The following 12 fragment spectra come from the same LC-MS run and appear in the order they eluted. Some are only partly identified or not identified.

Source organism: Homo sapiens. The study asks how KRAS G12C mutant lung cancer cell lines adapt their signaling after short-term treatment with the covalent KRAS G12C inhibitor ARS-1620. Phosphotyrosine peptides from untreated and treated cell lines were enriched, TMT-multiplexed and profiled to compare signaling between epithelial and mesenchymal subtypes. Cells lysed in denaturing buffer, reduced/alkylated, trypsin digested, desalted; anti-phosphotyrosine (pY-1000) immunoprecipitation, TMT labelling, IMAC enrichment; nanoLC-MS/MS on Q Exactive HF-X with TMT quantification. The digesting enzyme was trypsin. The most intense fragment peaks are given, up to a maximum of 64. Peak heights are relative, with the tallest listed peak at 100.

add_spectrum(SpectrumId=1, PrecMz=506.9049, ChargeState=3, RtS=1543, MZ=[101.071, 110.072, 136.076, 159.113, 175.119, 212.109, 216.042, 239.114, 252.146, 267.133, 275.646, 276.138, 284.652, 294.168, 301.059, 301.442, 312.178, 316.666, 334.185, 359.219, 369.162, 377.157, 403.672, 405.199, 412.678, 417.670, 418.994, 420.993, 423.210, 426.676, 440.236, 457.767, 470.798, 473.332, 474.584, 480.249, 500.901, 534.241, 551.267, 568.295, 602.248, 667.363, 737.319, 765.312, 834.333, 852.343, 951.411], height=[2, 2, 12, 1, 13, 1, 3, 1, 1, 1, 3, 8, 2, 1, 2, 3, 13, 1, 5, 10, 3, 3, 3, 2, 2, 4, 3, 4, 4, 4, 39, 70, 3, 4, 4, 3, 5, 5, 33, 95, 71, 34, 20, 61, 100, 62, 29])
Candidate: [+229.1629]-EY[+79.9663]YSVQQHR
Conf.: 0.98
Bond coverage: 8 of 8
Protein: Macrophage-stimulating protein receptor (MST1R, Q04912)
Residues whose order the peaks leave open: none
Peaks accounted for: 175.12 -> y1, 312.18 -> y2, 440.24 -> y3, 568.30 -> y4, 284.65 -> y4 2+, 667.36 -> y5, 334.19 -> y5 2+, 359.22 -> b1, 602.25 -> b2, 765.31 -> b3, 852.34 -> b4, 951.41 -> b5, 294.17 -> y2-H2O, 423.21 -> y3-NH3, 212.11 -> y3-NH3 2+, 551.27 -> y4-NH3, 276.14 -> y4-NH3 2+, 834.33 -> b4-H2O, 737.32 -> a3, 500.90 -> precursor-H2O 3+, 101.07 -> Q immonium, 110.07 -> H immonium, 136.08 -> Y immonium, 216.04 -> Y(ph) immonium

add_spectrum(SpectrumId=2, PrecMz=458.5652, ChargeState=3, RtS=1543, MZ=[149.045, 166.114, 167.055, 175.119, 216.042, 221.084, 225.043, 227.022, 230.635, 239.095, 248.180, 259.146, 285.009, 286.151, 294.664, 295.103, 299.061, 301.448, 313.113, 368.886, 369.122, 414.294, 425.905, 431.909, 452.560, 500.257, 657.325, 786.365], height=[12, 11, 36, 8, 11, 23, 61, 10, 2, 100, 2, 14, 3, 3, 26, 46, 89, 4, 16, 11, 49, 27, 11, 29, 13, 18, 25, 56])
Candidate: [+229.1629]-ALY[+79.9663]EAGERR
Conf.: 0.99
Bond coverage: 7 of 8
Protein: Annexin A1 (ANXA1, P04083)
Residues whose order the peaks leave open: A1-L2
Peaks accounted for: 175.12 -> y1, 166.11 -> y2 2+, 230.64 -> y3 2+, 259.15 -> y4 2+, 294.66 -> y5 2+, 414.29 -> b2, 657.33 -> b3, 786.37 -> b4, 500.26 -> y4-NH3, 286.15 -> y5-NH3 2+, 425.91 -> precursor-H3PO4 3+, 452.56 -> precursor-H2O 3+, 216.04 -> Y(ph) immonium

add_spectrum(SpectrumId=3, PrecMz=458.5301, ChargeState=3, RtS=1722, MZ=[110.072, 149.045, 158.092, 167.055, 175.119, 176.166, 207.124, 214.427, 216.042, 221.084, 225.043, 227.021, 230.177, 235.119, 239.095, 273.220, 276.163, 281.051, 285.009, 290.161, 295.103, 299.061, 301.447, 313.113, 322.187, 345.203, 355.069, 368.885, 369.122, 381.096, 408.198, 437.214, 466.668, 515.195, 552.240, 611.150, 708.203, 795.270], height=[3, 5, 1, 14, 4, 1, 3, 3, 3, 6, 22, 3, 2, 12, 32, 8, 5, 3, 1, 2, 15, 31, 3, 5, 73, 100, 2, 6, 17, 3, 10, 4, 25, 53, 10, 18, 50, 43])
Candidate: [+229.1629]-DPHY[+79.9663]DDFR
Conf.: 0.99
Bond coverage: 7 of 7
Protein: Lipolysis-stimulated lipoprotein receptor (LSR, Q86X29)
Residues whose order the peaks leave open: none
Peaks accounted for: 175.12 -> y1, 322.19 -> y2, 437.21 -> y3, 552.24 -> y4, 795.27 -> y5, 466.67 -> y6 2+, 515.20 -> y7 2+, 290.16 -> b3 2+, 158.09 -> y1-NH3, 207.12 -> PH-CO internal, 235.12 -> PH internal, 381.10 -> HY[+79.9663] internal, 611.15 -> HY[+79.9663]DD internal, 708.20 -> PHY[+79.9663]DD internal, 110.07 -> H immonium, 216.04 -> Y(ph) immonium

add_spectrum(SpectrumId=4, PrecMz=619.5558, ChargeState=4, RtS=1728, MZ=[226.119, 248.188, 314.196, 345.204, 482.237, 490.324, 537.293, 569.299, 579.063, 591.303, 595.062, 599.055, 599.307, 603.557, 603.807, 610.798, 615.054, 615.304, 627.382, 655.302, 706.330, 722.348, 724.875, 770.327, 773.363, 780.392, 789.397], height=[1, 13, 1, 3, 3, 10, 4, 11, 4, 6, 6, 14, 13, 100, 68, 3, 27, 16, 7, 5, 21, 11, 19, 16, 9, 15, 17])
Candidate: [+229.1629]-DM[+15.9949]YDK[+229.1629]EYY[+79.9663]SVHNK[+229.1629]
Conf.: 0.40
Other contenders: [+229.1629]-DM[+15.9949]YDK[+229.1629]EY[+79.9663]YSVHNK[+229.1629], probability 0.40; [+229.1629]-DM[+15.9949]YDK[+229.1629]EYYS[+79.9663]VHNK[+229.1629], probability 0.05
Protein: Hepatocyte growth factor receptor (MET, P08581)
Peaks accounted for (best match): 490.32 -> y2, 627.38 -> y3, 314.20 -> y3 2+, 569.30 -> y9 3+, 345.20 -> b1, 655.30 -> b3, 770.33 -> b4, 591.30 -> b3-CH4SO, 706.33 -> b4-CH4SO, 595.06 -> precursor-H3PO4 4+, 603.56 -> precursor-CH4SO 4+, 615.05 -> precursor-H2O 4+, 615.30 -> precursor-NH3 4+, 603.81 -> precursor-CH4SO 4+ isotope

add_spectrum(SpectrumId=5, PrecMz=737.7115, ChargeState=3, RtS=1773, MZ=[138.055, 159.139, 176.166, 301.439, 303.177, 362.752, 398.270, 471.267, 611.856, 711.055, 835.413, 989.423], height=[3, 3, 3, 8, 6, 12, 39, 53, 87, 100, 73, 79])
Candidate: [+229.1629]-HK[+229.1629]APGSADY[+79.9663]GFAPAAGR
Conf.: 0.90
Bond coverage: 6 of 16
Protein: Uncharacterized protein C6orf132 (C6orf132, Q5T0Z8)
Residues whose order the peaks leave open: H1-K2, P4-D8, Y9-F11, P13-A14, A15-R17
Peaks accounted for: 303.18 -> y3, 471.27 -> y5, 989.42 -> y9, 362.75 -> b2 2+, 398.27 -> b3 2+, 611.86 -> b8 2+, 835.41 -> b11 2+

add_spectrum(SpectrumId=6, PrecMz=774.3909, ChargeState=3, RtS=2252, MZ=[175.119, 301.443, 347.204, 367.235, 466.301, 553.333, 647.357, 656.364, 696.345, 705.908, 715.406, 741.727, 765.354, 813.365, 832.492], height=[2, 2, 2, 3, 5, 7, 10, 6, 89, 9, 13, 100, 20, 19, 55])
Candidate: [+229.1629]-HVSPVT[+79.9663]PPREVPIY[+79.9663]ANR
Conf.: 0.85
Bond coverage: 6 of 16
Protein: Disintegrin and metalloproteinase domain-containing protein 9 (ADAM9, Q13443)
Residues whose order the peaks leave open: P4-T6, P7-V11, P12-N16
Peaks accounted for: 175.12 -> y1, 813.37 -> y6, 696.35 -> y11 2+, 367.24 -> b1, 466.30 -> b2, 553.33 -> b3, 832.49 -> b6-H3PO4, 656.36 -> b10-H3PO4 2+, 705.91 -> b11-H3PO4 2+, 741.73 -> precursor-H3PO4 3+

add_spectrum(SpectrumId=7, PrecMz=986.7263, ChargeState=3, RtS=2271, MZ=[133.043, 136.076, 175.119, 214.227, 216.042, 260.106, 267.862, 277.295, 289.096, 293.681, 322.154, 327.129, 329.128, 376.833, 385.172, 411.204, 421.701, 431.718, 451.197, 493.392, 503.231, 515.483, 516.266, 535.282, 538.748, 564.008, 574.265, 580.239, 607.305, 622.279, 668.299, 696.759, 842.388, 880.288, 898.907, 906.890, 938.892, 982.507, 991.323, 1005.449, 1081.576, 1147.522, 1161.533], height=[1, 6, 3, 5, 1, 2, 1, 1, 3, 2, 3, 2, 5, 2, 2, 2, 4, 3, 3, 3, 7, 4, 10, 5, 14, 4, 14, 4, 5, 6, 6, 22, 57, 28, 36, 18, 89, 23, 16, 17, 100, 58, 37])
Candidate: [+229.1629]-DGGGPGGDYAAMGAC[+57.0215]PASEQGY[+79.9663]EEM[+15.9949]R
Conf.: 0.90
Bond coverage: 10 of 25
Protein: Receptor tyrosine-protein kinase erbB-3 (ERBB3, P21860)
Residues whose order the peaks leave open: D1-G4, P5-D8, M12-C15, P16-Q20, G21-Y22
Peaks accounted for: 175.12 -> y1, 322.15 -> y2, 451.20 -> y3, 580.24 -> y4, 880.29 -> y6, 696.76 -> y11 2+, 516.27 -> b4, 842.39 -> b8, 1005.45 -> b9, 1147.52 -> b11, 991.32 -> y7-NH3, 260.11 -> AMG internal, 289.10 -> GAC[+57.0215] internal, 327.13 -> PGGD internal, 329.13 -> AC[+57.0215]P internal, 385.17 -> PASE internal, 133.04 -> C(cam) immonium, 136.08 -> Y immonium, 216.04 -> Y(ph) immonium

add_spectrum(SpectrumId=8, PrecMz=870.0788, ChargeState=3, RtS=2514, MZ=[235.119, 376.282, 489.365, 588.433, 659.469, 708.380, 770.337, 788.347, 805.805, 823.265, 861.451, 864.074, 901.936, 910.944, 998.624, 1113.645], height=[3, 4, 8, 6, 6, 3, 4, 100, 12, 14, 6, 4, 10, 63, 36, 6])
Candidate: [+229.1629]-TY[+79.9663]VDPHTY[+79.9663]EDPNQAVLK[+229.1629]
Conf.: 0.85
Bond coverage: 7 of 16
Protein: Ephrin type-A receptor 2 (EPHA2, P29317)
Residues whose order the peaks leave open: T1-D4, P5-E9, P11-Q13
Peaks accounted for: 376.28 -> y1, 489.37 -> y2, 588.43 -> y3, 659.47 -> y4, 998.62 -> y7, 1113.65 -> y8, 910.94 -> y13 2+, 788.35 -> b4, 805.81 -> b10 2+, 901.94 -> y13-H2O 2+, 770.34 -> b4-H2O, 864.07 -> precursor-H2O 3+, 235.12 -> PH internal, 823.27 -> PHTY[+79.9663]ED internal

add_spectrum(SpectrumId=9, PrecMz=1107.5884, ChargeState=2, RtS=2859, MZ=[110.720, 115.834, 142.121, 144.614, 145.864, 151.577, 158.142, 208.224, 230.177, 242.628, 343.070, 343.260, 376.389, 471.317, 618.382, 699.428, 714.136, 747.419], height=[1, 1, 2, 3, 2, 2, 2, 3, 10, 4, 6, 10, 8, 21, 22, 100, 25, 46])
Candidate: [+229.1629]-LQLDNQY[+79.9663]AVLENQK[+229.1629]
Conf.: 0.90
Bond coverage: 5 of 13
Protein: Protein CDV3 homolog (CDV3, Q9UKY7)
Residues whose order the peaks leave open: L3-D4, N5-L10, N12-K14
Peaks accounted for: 618.38 -> y3, 747.42 -> y4, 343.26 -> b1, 471.32 -> b2, 699.43 -> b4

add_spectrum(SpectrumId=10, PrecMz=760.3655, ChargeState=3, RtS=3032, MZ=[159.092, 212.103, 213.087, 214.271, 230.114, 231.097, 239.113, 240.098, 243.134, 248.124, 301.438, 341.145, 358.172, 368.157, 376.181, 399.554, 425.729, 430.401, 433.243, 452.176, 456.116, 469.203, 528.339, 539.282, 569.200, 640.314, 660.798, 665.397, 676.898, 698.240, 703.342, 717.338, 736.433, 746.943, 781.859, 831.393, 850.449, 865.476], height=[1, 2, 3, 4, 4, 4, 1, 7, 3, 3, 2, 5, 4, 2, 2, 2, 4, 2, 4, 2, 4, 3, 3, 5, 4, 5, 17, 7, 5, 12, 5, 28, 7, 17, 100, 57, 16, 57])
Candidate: [+229.1629]-ANLHAEPDY[+79.9663]LEVLEQQT
Conf.: 0.99
Bond coverage: 11 of 16
Protein: SLIT and NTRK-like protein 6 (SLITRK6, Q9H5Y7)
Residues whose order the peaks leave open: A1-L3, P7-D8, L13-E14, Q16-T17
Peaks accounted for: 248.12 -> y2, 376.18 -> y3, 528.34 -> b3, 665.40 -> b4, 736.43 -> b5, 865.48 -> b6, 433.24 -> b6 2+, 539.28 -> b8 2+, 660.80 -> b9 2+, 717.34 -> b10 2+, 781.86 -> b11 2+, 831.39 -> b12 2+, 230.11 -> y2-H2O, 231.10 -> y2-NH3, 358.17 -> y3-H2O, 213.09 -> PD internal, 243.13 -> LE internal, 456.12 -> PDY[+79.9663] internal, 569.20 -> PDY[+79.9663]L internal

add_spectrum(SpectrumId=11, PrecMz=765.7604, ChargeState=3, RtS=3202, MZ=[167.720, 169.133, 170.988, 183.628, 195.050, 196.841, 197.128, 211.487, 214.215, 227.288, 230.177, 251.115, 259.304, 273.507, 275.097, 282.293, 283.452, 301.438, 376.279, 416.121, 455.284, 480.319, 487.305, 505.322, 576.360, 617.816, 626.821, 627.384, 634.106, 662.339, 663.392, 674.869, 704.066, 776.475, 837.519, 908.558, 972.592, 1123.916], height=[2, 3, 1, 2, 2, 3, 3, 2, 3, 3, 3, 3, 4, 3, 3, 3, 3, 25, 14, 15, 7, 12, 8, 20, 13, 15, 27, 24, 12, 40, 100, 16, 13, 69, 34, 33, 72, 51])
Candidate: [+229.1629]-IHFPLATY[+79.9663]APVISAEK[+229.1629]
Conf.: 0.95
Bond coverage: 11 of 15
Residues whose order the peaks leave open: I1-H2, P4-L5, T7-Y8, P10-V11
Peaks accounted for: 376.28 -> y1, 505.32 -> y2, 576.36 -> y3, 663.39 -> y4, 776.48 -> y5, 972.59 -> y7, 480.32 -> b2, 627.38 -> b3, 837.52 -> b5, 908.56 -> b6, 626.82 -> b8 2+, 662.34 -> b9 2+, 487.31 -> y2-H2O, 617.82 -> b8-H2O 2+, 169.13 -> PV-CO internal, 197.13 -> PV internal, 416.12 -> ATY[+79.9663] internal

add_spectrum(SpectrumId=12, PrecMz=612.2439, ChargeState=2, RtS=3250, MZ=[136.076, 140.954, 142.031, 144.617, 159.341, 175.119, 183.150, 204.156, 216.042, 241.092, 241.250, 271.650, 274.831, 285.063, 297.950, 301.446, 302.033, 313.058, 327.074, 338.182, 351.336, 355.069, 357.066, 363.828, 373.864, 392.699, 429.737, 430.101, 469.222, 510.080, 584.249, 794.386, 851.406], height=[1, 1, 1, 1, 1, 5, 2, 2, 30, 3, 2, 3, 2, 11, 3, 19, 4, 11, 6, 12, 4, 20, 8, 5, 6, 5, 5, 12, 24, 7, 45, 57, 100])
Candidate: [+42.0106]-SY[+79.9663]GPLDMYR
Conf.: 0.99
Bond coverage: 6 of 8
Protein: Syntaxin-12 (STX12, Q86Y82)
Residues whose order the peaks leave open: S1-Y2, P4-L5
Peaks accounted for: 175.12 -> y1, 338.18 -> y2, 469.22 -> y3, 584.25 -> y4, 794.39 -> y6, 851.41 -> y7, 430.10 -> b3, 355.07 -> b2-H2O, 136.08 -> Y immonium, 216.04 -> Y(ph) immonium